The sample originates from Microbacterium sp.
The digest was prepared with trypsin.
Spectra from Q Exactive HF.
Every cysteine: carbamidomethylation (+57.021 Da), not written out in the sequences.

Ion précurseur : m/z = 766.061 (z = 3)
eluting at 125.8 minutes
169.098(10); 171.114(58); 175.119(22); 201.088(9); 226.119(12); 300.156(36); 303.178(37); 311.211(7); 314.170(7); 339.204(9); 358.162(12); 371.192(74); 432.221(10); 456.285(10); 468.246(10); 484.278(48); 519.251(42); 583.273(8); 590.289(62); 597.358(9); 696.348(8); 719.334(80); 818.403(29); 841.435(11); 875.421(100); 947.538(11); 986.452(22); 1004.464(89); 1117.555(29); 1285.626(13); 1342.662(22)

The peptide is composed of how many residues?
Residue count: 22.

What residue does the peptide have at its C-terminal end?
R = arginine.

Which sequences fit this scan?
AVEAIIDELGPAIEGVEASEQR (99%)

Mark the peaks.
169.10 = internal PA, 171.11 = b2, 175.12 = y1, 201.09 = internal EA, 226.12 = internal GPA, 300.16 = b3, 303.18 = y2, 314.17 = internal EAI, 339.20 = internal LGPA, 358.16 = internal IDE, 371.19 = b4, 432.22 = y3, 456.29 = a5, 468.25 = internal PAIEG, 484.28 = b5, 519.25 = y4, 590.29 = y5, 597.36 = b6, 719.33 = y6, 818.40 = y7, 841.44 = b8, 875.42 = y8, 986.45 = y9-H2O, 1004.46 = y9, 1117.56 = y10, 1285.63 = y12, 1342.66 = y13

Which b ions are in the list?
b2, b3, b4, b5, b6 and b8.

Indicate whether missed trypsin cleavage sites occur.
Zero missed sites.

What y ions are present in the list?
y1, y2, y3, y4, y5, y6, y7, y8, y9, y10, y12 and y13.